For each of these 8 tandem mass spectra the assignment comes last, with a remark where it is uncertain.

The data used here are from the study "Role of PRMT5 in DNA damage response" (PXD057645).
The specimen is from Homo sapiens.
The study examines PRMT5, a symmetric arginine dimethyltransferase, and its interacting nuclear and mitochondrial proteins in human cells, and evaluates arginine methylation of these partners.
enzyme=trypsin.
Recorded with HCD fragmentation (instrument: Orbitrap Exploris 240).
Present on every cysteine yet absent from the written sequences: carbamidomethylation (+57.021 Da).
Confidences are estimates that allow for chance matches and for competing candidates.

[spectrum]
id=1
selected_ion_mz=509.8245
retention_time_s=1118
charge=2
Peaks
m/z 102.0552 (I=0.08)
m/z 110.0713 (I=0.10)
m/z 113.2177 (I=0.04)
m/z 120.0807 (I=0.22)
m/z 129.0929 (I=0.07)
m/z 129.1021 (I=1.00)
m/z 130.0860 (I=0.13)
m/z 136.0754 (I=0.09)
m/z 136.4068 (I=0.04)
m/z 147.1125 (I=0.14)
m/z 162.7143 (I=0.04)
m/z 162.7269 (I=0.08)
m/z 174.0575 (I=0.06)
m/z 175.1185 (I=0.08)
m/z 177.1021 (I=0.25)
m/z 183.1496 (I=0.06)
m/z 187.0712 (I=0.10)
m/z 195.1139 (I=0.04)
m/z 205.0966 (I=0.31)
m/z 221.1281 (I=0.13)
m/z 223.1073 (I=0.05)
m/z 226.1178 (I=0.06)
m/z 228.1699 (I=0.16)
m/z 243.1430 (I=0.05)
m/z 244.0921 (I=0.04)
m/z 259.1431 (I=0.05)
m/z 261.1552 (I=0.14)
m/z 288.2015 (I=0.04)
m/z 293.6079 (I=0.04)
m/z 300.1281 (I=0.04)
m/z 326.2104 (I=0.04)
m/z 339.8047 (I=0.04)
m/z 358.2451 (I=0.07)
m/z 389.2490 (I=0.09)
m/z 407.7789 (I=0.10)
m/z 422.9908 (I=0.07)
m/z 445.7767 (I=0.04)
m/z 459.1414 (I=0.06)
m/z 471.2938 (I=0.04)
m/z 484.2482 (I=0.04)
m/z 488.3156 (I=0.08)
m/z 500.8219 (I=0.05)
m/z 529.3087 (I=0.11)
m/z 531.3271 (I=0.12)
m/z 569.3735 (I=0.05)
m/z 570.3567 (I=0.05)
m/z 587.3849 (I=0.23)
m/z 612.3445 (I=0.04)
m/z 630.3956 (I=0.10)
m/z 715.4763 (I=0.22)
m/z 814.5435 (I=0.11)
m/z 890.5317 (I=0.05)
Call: GFVKVVKNK (very strong, 99%)
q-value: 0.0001
Peak identities:
* 129.1021 = y1-H2O
* 205.0966 = b2
* 177.1021 = a2
* 587.3849 = y5
* 120.0807 = immonium F
* 715.4763 = y6
* 228.1699 = internal-VK
* 147.1125 = y1
* 261.1552 = y2
* 130.0860 = y1-NH3
* 531.3271 = b5
* 814.5435 = y7
* 407.7789 = y7 2+
* 630.3956 = b6
* 389.2490 = y3
* 488.3156 = y4
* 358.2451 = y6 2+
* 500.8219 = precursor-H2O 2+
* 243.1430 = y2-H2O
* 570.3567 = y5-NH3
* 471.2938 = y4-NH3

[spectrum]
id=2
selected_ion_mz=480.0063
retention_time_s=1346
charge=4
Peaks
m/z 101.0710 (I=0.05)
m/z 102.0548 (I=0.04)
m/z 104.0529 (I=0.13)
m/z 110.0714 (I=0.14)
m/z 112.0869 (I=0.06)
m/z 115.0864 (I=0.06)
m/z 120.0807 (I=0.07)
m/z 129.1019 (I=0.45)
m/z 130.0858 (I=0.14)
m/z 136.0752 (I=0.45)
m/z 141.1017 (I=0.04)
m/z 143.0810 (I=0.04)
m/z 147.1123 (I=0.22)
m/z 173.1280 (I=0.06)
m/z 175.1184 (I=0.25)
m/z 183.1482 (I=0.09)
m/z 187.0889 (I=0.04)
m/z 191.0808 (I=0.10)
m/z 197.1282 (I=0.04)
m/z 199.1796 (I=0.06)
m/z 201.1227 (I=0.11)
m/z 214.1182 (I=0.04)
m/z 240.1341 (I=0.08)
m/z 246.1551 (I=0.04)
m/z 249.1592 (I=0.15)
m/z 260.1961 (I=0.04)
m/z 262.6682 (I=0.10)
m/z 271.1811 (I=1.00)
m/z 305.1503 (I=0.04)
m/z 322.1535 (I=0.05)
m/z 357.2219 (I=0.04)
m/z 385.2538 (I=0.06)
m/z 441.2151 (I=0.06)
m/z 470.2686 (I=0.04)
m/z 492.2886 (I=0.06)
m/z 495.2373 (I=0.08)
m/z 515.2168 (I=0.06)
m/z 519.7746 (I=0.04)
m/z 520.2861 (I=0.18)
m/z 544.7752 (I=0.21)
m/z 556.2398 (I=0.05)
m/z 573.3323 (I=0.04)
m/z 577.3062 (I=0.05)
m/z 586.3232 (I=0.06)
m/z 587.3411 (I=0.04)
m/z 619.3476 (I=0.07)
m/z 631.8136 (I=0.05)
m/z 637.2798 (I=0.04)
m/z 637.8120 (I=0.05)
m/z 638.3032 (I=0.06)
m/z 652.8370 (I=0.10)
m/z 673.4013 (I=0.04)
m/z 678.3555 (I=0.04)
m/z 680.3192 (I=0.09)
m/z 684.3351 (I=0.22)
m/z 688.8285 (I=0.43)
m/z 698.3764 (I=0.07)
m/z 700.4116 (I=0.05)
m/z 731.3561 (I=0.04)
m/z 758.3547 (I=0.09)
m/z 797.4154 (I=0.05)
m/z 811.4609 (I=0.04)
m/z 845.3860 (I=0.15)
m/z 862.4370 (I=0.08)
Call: RISYVQDENRDPIRR (strong, 90%)
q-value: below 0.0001
Peak identities:
* 271.1811 = y4 2+
* 136.0752 = immonium Y
* 688.8285 = b11 2+
* 175.1184 = y1
* 520.2861 = b4
* 262.6682 = y4-NH3 2+
* 680.3192 = b11-NH3 2+
* 862.4370 = b7
* 619.3476 = b5
* 112.0869 = immonium R-NH3
* 515.2168 = internal-DENR
* 492.2886 = a4
* 101.0710 = immonium Q
* 519.7746 = y8-NH3 2+
* 102.0548 = immonium E
* 357.2219 = b3

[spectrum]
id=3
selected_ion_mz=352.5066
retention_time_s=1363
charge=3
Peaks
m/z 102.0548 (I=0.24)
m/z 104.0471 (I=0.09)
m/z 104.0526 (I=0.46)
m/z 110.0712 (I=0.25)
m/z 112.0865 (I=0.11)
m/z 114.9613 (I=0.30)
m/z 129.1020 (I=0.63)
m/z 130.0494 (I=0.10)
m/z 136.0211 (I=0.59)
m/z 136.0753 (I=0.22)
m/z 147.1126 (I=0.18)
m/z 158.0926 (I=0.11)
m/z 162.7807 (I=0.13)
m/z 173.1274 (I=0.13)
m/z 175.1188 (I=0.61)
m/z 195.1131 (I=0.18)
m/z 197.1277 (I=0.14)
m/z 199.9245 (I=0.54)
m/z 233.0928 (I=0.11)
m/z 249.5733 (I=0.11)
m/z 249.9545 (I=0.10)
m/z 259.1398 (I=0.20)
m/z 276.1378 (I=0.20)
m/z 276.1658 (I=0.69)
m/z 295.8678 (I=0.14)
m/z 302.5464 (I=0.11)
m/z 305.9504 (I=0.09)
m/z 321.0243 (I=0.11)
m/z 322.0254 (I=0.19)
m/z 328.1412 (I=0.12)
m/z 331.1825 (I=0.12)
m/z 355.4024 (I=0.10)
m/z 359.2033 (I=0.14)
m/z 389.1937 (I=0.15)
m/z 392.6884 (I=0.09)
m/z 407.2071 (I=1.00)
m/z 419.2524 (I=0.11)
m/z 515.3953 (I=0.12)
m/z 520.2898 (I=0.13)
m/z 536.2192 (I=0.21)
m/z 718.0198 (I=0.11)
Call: KM[Oxidation]MEIMTR (moderate, 80%); alternatively KMM[Oxidation]EIMTR (very weak, 20%)
Peak identities, taking the likeliest candidate:
* 407.2071 = y3
* 276.1658 = y2
* 175.1188 = y1
* 104.0526 = immonium M
* 102.0548 = immonium E
* 536.2192 = b4
* 259.1398 = y2-NH3
* 276.1378 = b2
* 389.1937 = y3-H2O
* 520.2898 = y4
* 158.0926 = y1-NH3
* 112.0865 = immonium R-NH3

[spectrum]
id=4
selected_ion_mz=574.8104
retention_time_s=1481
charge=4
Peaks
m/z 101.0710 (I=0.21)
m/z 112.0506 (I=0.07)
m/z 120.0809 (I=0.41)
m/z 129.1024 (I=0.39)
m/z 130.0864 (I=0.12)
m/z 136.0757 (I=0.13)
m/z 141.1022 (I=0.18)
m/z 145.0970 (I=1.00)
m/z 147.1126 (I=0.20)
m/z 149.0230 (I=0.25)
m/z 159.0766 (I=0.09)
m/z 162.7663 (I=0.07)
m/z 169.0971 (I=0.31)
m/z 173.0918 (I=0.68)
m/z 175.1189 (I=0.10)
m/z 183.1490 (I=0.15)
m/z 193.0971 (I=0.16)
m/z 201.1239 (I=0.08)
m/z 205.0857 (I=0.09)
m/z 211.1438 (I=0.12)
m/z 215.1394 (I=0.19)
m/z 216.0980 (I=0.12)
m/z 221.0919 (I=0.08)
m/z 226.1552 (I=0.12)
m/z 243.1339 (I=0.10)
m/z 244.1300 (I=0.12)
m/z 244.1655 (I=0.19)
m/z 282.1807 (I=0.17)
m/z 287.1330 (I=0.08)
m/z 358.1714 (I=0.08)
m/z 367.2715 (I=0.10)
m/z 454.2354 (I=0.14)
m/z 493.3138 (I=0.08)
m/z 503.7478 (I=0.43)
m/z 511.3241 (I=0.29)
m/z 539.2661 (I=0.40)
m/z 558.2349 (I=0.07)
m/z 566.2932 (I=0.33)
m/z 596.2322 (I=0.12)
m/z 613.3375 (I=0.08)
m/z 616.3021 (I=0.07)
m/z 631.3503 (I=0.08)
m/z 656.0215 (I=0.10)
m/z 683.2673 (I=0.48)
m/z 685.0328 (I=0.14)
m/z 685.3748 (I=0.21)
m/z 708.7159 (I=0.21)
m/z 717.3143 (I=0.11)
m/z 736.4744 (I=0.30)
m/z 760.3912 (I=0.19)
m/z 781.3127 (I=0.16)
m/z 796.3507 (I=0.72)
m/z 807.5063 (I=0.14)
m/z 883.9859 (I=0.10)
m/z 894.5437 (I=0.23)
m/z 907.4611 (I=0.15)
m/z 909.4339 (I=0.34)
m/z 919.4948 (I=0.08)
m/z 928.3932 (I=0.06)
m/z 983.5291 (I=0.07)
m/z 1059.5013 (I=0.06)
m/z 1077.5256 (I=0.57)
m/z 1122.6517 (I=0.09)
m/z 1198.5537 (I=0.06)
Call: TAASGAAGDKDTKDISAPKPGPLK (strong, 90%)
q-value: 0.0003
Peak identities:
* 145.0970 = a2
* 173.0918 = b2
* 129.1024 = y1-H2O
* 736.4744 = y7
* 511.3241 = y5
* 894.5437 = y9
* 708.7159 = y22 3+
* 147.1126 = y1
* 807.5063 = y8
* 685.0328 = y21 3+
* 244.1300 = b3
* 130.0864 = y1-NH3
* 216.0980 = internal-ASG
* 656.0215 = y20 3+
* 883.9859 = y17 2+
* 1122.6517 = y11
* 919.4948 = y18 2+
* 287.1330 = internal-AASG
* 613.3375 = y18 3+
* 983.5291 = y20 2+
* 928.3932 = b11-NH3

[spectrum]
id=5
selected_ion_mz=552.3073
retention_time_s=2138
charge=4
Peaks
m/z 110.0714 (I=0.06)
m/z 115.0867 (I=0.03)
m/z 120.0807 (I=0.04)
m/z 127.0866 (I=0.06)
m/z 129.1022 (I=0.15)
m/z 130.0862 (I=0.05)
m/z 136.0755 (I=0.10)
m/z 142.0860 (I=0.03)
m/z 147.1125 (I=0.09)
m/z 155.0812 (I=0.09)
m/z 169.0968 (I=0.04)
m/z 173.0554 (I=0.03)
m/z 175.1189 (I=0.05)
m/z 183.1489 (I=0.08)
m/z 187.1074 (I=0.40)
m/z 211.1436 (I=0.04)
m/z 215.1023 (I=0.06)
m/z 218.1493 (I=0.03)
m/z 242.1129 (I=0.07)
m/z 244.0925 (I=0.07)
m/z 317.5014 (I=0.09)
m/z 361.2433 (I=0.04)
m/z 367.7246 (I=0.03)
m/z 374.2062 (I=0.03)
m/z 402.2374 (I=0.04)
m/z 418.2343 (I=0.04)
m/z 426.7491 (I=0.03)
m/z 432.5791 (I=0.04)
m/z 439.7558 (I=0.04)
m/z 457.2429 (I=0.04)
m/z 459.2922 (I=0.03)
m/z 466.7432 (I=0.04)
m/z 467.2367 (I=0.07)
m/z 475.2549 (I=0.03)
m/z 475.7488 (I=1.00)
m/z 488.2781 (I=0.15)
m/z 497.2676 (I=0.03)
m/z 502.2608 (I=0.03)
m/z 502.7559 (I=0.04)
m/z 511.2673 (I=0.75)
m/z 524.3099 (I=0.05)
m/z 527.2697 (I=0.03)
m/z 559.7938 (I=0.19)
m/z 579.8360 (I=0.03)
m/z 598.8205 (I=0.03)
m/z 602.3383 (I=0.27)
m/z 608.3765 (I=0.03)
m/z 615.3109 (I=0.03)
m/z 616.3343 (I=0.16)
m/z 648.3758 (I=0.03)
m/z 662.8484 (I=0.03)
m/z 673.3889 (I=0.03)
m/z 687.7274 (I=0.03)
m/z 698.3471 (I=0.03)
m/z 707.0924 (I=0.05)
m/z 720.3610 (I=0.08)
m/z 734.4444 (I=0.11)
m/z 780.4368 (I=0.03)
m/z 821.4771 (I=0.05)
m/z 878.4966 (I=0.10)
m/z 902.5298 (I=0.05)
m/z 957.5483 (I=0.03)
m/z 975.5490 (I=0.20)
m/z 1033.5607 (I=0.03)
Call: RRGHVTQDAPIPGSPLYTIK (very strong, 99%)
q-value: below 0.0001
Peak identities:
* 475.7488 = b8 2+
* 511.2673 = b9 2+
* 975.5490 = y9
* 559.7938 = b10 2+
* 616.3343 = b11 2+
* 129.1022 = y1-H2O
* 488.2781 = y9 2+
* 734.4444 = y6
* 878.4966 = y8
* 136.0755 = immonium Y
* 155.0812 = internal-PG
* 147.1125 = y1
* 317.5014 = b8 3+
* 183.1489 = internal-PI-CO
* 242.1129 = internal-PGS
* 467.2367 = b8-NH3 2+
* 244.0925 = internal-QD
* 127.0866 = internal-PG-CO
* 110.0714 = immonium H
* 130.0862 = y1-NH3
* 524.3099 = y4
* 821.4771 = y7
* 502.7559 = b9-NH3 2+
* 466.7432 = b8-H2O 2+
* 211.1436 = internal-PI
* 402.2374 = y7-H2O 2+
* 361.2433 = y3
* 418.2343 = b7 2+
* 169.0968 = internal-AP
* 439.7558 = y8 2+
* 374.2062 = internal-PLY
* 367.7246 = y6 2+
* 502.2608 = b9-H2O 2+
* 475.2549 = internal-PLYT
* 615.3109 = internal-PGSPLY

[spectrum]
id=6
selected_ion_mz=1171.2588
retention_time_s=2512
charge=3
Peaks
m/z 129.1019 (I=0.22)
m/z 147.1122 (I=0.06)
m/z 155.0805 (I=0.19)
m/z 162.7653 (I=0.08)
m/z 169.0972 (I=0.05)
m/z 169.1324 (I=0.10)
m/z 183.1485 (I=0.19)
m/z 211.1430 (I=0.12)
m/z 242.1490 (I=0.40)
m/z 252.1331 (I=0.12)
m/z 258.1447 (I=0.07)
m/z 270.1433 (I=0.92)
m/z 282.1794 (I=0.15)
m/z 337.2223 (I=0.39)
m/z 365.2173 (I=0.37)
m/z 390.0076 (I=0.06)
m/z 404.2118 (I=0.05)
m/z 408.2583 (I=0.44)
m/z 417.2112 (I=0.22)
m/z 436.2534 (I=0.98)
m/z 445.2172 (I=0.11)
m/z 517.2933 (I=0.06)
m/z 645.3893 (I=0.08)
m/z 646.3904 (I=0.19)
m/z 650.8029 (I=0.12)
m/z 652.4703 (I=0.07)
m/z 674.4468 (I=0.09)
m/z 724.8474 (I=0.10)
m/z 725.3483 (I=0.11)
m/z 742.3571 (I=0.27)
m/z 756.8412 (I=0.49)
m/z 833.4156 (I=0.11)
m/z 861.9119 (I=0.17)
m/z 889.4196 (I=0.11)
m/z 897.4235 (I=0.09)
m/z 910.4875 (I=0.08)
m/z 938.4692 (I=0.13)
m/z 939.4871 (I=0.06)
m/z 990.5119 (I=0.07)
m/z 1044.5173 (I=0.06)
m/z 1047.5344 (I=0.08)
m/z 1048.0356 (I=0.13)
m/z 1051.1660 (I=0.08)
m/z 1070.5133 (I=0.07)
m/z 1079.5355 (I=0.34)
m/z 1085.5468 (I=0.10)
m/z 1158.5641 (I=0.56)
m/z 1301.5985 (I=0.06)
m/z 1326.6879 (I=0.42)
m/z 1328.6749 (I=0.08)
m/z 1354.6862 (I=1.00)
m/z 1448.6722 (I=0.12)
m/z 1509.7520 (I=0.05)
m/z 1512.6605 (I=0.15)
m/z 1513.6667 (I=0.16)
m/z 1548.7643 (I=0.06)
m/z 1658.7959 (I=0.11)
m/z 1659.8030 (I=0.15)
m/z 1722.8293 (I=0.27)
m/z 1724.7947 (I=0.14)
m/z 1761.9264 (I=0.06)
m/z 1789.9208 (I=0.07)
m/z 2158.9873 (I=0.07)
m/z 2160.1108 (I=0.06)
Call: [Acetyl]-AGVFPYRGPGNPVPGPLAPLPDYM[Oxidation]SEEKLQEK (strong, 90%)
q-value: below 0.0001
Peak identities:
* 1354.6862 = b13
* 436.2534 = internal-PGPLA
* 270.1433 = b3
* 1158.5641 = b11
* 756.8412 = y12 2+
* 1326.6879 = a13
* 242.1490 = a3
* 365.2173 = internal-PGPL
* 1079.5355 = y19 2+
* 1722.8293 = y14
* 129.1019 = y1-H2O
* 417.2112 = b4
* 155.0805 = internal-GP
* 183.1485 = internal-PL-CO
* 861.9119 = y14 2+
* 1513.6667 = y12 isotope
* 1512.6605 = y12
* 282.1794 = internal-PLA
* 1048.0356 = y19-CH4SO 2+ isotope
* 252.1331 = b3-H2O
* 650.8029 = y10 2+
* 211.1430 = internal-PL
* 833.4156 = b7
* 725.3483 = y12-CH4SO 2+ isotope
* 724.8474 = y12-CH4SO 2+
* 897.4235 = y15 2+
* 645.3893 = y5
* 1047.5344 = y19-CH4SO 2+
* 258.1447 = y2-H2O
* 1070.5133 = y19-H2O 2+
* 1789.9208 = b18
* 990.5119 = y8
* 517.2933 = y4
* 1761.9264 = a18
* 1044.5173 = b10
* 147.1122 = y1
* 404.2118 = y3
* 169.0972 = internal-AP

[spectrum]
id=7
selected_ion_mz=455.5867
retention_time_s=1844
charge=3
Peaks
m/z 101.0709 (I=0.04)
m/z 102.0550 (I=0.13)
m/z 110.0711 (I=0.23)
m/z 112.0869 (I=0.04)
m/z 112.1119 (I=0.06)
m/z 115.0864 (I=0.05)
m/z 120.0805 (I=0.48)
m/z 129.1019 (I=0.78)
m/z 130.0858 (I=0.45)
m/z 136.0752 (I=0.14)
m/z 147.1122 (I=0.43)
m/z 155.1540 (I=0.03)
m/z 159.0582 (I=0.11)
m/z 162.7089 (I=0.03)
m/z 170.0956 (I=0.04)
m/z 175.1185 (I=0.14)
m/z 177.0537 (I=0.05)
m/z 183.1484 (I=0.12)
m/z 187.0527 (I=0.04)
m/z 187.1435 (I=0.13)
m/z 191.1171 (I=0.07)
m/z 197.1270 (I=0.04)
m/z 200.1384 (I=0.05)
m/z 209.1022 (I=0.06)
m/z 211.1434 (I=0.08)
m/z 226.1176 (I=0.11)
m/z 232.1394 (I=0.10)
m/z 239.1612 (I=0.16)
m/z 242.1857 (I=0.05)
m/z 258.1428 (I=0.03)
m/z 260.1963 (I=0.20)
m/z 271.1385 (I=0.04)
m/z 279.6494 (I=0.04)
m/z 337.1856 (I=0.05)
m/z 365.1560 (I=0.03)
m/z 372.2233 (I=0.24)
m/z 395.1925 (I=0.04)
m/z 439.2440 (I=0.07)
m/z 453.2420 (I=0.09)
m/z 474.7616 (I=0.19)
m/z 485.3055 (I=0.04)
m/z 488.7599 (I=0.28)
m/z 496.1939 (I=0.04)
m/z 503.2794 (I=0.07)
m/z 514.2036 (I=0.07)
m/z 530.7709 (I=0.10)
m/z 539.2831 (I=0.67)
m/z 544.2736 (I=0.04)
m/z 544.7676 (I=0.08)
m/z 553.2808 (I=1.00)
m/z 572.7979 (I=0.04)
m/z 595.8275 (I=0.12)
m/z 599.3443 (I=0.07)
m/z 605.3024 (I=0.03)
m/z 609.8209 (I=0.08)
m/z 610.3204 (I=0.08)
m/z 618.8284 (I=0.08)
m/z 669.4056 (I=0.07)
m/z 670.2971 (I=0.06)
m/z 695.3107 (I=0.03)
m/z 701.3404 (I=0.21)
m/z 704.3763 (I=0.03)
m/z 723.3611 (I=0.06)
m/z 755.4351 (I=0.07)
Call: RMNRFTVAELK (very strong, 99%)
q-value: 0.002
Peak identities:
* 553.2808 = b9 2+
* 129.1019 = y1-H2O
* 120.0805 = immonium F
* 130.0858 = y1-NH3
* 147.1122 = y1
* 488.7599 = b8 2+
* 260.1963 = y2
* 102.0550 = immonium E
* 453.2420 = b7 2+
* 610.3204 = b10 2+ isotope
* 609.8209 = b10 2+
* 544.7676 = b9-NH3 2+
* 242.1857 = y2-H2O
* 271.1385 = b4-NH3 2+
* 395.1925 = b6-NH3 2+
* 279.6494 = b4 2+
* 544.2736 = b9-H2O 2+
* 112.0869 = immonium R-NH3

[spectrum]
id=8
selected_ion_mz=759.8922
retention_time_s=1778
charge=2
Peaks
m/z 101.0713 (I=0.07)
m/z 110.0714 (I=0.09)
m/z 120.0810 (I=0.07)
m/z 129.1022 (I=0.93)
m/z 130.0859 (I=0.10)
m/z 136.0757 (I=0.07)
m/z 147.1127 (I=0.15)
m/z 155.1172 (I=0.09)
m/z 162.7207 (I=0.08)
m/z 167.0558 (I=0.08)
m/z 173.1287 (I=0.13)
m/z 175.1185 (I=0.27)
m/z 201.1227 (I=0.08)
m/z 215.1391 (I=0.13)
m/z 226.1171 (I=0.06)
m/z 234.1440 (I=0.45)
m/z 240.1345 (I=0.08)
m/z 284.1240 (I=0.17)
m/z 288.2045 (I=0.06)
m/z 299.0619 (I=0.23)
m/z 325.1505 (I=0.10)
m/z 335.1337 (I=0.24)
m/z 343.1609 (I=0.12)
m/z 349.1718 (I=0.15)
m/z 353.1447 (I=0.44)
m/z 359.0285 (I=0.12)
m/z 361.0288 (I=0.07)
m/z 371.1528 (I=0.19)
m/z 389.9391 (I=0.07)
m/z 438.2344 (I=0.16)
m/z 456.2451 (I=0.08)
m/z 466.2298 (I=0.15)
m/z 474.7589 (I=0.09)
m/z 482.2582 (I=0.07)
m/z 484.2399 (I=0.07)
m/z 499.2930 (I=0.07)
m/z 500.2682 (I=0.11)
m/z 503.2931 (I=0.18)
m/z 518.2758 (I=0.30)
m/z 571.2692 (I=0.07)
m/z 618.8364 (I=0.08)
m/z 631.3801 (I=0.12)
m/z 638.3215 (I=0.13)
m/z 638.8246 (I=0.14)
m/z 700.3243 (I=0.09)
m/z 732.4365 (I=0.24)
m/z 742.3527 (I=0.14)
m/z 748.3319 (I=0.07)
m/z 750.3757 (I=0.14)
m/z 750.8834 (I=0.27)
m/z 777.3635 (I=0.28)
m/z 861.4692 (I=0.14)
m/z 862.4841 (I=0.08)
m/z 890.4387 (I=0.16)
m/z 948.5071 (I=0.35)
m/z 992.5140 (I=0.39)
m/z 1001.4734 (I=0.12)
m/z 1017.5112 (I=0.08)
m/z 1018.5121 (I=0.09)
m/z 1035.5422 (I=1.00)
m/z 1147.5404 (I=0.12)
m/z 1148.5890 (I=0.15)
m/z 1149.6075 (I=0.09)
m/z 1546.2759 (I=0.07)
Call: [Gln->pyro-Glu]-QATSISSETKNTLR (very strong, 99%)
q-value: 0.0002
Peak identities:
* 1035.5422 = y9
* 353.1447 = b4-H2O
* 948.5071 = y8
* 518.2758 = y9 2+
* 175.1185 = y1
* 750.8834 = precursor-H2O 2+
* 732.4365 = y6
* 371.1528 = b4
* 503.2931 = y4
* 284.1240 = b3
* 466.2298 = b5-H2O
* 861.4692 = y7
* 631.3801 = y5
* 343.1609 = a4
* 1018.5121 = y9-NH3
* 474.7589 = y8 2+
* 456.2451 = a5
* 484.2399 = b5
* 571.2692 = b6
* 101.0713 = immonium Q
* 288.2045 = y2